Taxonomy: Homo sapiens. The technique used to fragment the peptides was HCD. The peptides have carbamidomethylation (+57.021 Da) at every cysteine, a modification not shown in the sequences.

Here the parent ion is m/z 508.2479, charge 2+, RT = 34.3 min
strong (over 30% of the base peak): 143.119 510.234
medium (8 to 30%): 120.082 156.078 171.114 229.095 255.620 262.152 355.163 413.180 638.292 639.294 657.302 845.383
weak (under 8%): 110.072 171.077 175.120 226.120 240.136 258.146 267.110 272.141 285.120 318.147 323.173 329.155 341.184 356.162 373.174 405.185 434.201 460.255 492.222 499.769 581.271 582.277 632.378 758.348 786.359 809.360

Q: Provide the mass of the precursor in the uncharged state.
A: Neutral mass = 2 × (m/z − 1.00728) = 1014.481 Da.

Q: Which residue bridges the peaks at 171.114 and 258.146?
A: The spacing of 87.032 matches serine (S), whose residue mass is 87.032.

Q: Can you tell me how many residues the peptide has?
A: 10 residues long.

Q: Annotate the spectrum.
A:
ion	m/z
imm H	110.072
imm F	120.082
a2	143.119
y1	156.078
b2	171.114
int. PGA	226.120
b3-H2O	240.136
y5^2	255.620
b3	258.146
y2-H2O	267.110
y2	285.120
y6^2	329.155
b4-H2O	341.184
int. PGAE	355.163
y3	356.162
y4	413.180
y5-H2O	492.222
y5	510.234
y6-H2O	639.294
y6	657.302
y7	758.348
y8	845.383

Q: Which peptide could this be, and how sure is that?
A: GLSTFPGAEH
Probability correct: 99%